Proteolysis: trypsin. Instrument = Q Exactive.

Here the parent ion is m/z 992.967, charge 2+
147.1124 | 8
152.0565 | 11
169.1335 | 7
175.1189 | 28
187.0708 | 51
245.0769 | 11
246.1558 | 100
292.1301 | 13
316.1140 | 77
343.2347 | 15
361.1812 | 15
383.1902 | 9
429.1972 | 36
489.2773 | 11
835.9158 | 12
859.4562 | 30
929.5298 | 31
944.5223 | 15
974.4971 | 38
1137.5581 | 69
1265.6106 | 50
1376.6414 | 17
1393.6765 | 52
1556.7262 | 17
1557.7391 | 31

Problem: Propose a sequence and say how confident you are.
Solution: ADELYQQYDEQLKDAR
Probability: 99%
Alternative assignments: none found

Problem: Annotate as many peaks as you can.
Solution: y2 = 246.1558; b3 = 316.1140; y9 = 1137.5581; y11 = 1393.6765; b2 = 187.0708; y10 = 1265.6106; y8 = 974.4971; b4 = 429.1972; y12 iso1 = 1557.7391; y7 = 859.4562; y1 = 175.1189; y12 = 1556.7262; y11-NH3 = 1376.6414; y3 = 361.1812; internal YQ = 292.1301; internal DE = 245.0769; y4 = 489.2773

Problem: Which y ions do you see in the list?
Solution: y1, y2, y3, y4, y7, y8, y9, y10, y11 and y12.

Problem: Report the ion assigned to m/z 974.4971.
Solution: m/z 974.4971 is labelled y8, which refers to the last 8 residues (DEQLKDAR), charge 1+.

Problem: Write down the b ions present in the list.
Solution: b2, b3 and b4.

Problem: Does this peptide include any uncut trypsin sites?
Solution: 1: after K13.